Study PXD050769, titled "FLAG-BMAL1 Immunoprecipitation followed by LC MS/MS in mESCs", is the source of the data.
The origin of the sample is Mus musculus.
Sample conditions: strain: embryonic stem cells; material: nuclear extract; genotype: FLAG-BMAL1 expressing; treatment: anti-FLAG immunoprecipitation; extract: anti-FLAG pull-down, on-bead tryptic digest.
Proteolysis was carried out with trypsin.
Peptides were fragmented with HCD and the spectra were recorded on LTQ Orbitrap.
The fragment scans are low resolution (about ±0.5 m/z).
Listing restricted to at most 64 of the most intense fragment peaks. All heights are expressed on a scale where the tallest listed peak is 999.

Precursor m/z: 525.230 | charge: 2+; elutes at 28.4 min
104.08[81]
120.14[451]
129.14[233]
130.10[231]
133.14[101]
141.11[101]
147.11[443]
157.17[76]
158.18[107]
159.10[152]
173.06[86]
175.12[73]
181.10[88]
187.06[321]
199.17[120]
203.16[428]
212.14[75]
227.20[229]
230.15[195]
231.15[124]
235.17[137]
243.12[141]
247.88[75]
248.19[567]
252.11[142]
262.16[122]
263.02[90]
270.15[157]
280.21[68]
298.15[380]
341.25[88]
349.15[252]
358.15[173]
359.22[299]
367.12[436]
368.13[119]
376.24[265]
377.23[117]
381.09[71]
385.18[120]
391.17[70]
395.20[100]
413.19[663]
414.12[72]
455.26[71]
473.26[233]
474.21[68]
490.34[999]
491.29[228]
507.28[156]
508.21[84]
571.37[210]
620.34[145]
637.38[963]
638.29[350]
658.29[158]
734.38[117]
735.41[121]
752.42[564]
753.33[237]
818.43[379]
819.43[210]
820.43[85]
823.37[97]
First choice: (-17.03)-QDADFNQTK
Conf.: high, 99%
PTMs: cyclisation to pyroglutamate on the N-terminus
Backbone bonds with an ion: 7 of 8
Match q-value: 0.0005
Precursor neutral mass: 1048.445 Da
Order not shown by the fragments: Q1-D2
Fragment annotation: imm. F = 120.14, y(1)-H2O = 129.14, y(1) = 147.11, a(2) = 199.17, b(2) = 227.20, y(2)-H2O = 230.15, y(2) = 248.19, a(3) = 270.15, b(3)-H2O = 280.21, b(3) = 298.15, y(3)-NH3 = 359.22, y(3) = 376.24, a(4) = 385.18, b(4)-H2O = 395.20, b(4) = 413.19, b(4) M+1 = 414.12, y(4)-NH3 = 473.26, y(4)-NH3 M+1 = 474.21, y(4) = 490.34, y(4) M+1 = 491.29, y(5)-NH3 = 620.34, y(5) = 637.38, y(5) M+1 = 638.29, y(6)-H2O = 734.38, y(6)-NH3 = 735.41, y(6) = 752.42, y(6) M+1 = 753.33, y(7) = 823.37